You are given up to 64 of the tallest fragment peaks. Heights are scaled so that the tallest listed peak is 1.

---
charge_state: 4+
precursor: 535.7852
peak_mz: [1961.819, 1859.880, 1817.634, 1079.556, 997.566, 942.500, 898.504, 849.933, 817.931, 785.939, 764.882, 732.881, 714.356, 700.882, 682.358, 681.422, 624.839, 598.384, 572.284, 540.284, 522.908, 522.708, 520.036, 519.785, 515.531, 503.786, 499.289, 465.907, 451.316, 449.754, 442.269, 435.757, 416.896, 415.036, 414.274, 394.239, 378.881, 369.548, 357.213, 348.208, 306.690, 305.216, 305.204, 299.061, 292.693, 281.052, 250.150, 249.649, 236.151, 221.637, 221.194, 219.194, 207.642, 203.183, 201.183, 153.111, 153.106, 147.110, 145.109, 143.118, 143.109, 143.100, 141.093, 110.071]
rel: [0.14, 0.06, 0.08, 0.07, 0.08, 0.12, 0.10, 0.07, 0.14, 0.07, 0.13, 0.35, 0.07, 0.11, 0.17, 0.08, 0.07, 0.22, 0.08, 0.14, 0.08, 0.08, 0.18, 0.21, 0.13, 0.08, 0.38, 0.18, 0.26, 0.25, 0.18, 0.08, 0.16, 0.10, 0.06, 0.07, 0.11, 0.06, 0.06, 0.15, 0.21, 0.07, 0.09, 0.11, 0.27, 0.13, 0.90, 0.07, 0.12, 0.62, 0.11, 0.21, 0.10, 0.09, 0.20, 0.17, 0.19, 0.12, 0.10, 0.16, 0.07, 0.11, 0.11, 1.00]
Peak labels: 110.071 imm. H; 221.637 b1^2; 250.150 b2^2; 305.216 cleaved tag; 306.690 b3^2; 348.208 b4-H2O^2; 357.213 b4^2; 378.881 b8^3; 414.274 a1; 416.896 b9^3; 442.269 b1; 449.754 b6^2; 451.316 y1; 465.907 b10^3; 499.289 b2; 519.785 precursor-CH4SO^4; 520.036 precursor-CH4SO^4 M+1; 540.284 y6-CH4SO^2; 572.284 y6^2; 598.384 y2; 624.839 b9^2; 681.422 y3-CH4SO; 682.358 y9-CH4SO^2; 714.356 y9^2; 732.881 y10-CH4SO^2; 764.882 y10^2; 817.931 y12-CH4SO^2; 849.933 y12^2; 898.504 b6; 942.500 y5-CH4SO; 997.566 b7; 1079.556 y6-CH4SO
Proposed peptide: [iTRAQ8plex]-HGLTGQVHNM[Oxidation]M[Oxidation]FK[iTRAQ8plex] (near certain, 99%)
Modifications: an iTRAQ 8-plex tag on the N-terminus, oxidation on M10, oxidation on M11 and an iTRAQ 8-plex tag on K13 | Calculated monoisotopic mass: 2139.1179 Da | Backbone bonds with an ion: 11 of 12 | Precursor neutral mass: 2139.112 Da | Order taken from the database: G5-Q6

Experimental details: Sampled organism(s): Phaeodactylum tricornutum. Conditions of this sample: material: cells; fraction: fraction 2. The instrument used was LTQ Orbitrap Velos.